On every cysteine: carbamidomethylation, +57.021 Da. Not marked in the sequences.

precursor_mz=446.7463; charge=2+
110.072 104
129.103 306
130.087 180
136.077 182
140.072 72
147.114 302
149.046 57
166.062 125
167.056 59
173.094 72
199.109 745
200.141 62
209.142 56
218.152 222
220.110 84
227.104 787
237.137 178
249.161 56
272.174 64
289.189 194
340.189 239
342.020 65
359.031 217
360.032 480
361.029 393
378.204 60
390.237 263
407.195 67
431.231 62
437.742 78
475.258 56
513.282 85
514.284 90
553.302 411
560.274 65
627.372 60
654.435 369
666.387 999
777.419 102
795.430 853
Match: PELYTAAK 0.99
PTMs: none | Molecular formula: C41H65N9O13 | Calculated monoisotopic mass: 891.4702 Da | Bond coverage: 7 of 7 | Species: Homo sapiens | Observed mass: 891.478 Da | Residues the ladder does not order: none
Explained peaks:
110.072 104 unassigned
129.103 306 y1-H2O
130.087 180 y1-NH3
136.077 182 Y immonium
140.072 72 unassigned
147.114 302 y1
149.046 57 unassigned
166.062 125 unassigned
167.056 59 unassigned
173.094 72 TA internal
199.109 745 a2
200.141 62 y2-H2O
209.142 56 unassigned
218.152 222 y2
220.110 84 unassigned
227.104 787 b2
237.137 178 unassigned
249.161 56 unassigned
272.174 64 unassigned
289.189 194 y3
340.189 239 b3
342.020 65 unassigned
359.031 217 unassigned
360.032 480 unassigned
361.029 393 unassigned
378.204 60 LYT internal
390.237 263 y4
407.195 67 YTAA internal
431.231 62 unassigned
437.742 78 precursor-H2O²⁺
475.258 56 unassigned
513.282 85 unassigned
514.284 90 unassigned
553.302 411 y5
560.274 65 unassigned
627.372 60 unassigned
654.435 369 unassigned
666.387 999 y6
777.419 102 y7-H2O
795.430 853 y7

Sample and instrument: Sample source (organism): Homo sapiens. Ions fragmented via HCD.